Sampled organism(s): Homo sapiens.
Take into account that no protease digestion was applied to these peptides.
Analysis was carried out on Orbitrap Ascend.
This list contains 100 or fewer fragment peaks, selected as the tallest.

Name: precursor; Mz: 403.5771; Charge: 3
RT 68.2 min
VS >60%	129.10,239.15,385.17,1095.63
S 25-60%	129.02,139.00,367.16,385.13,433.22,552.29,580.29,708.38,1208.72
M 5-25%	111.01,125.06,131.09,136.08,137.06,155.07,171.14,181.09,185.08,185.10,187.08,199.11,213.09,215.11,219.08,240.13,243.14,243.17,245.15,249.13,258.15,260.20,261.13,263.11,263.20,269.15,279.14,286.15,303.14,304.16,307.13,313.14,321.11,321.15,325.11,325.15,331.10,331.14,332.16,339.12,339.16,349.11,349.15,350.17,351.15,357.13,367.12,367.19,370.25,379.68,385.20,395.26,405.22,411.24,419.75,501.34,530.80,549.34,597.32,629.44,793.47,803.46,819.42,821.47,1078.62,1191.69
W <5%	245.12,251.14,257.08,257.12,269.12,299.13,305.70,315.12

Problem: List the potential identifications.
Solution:
1. REFFKLQKI, probability 0.99

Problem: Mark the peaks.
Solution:
580.29  b4
552.29  a4
433.22  b3
1208.72  precursor
708.38  b5
803.46  b6-H2O
286.15  b2
260.20  y2
370.25  y3-H2O
629.44  y5
405.22  a3
793.47  a6
821.47  b6
501.34  y4
530.80  b8-NH3^2
411.24  b6^2
243.17  y2-NH3
269.12  b2-NH3

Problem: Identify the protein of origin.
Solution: Calcium uptake protein 2, mitochondrial (MICU2, Q8IYU8), residues 195 to 203.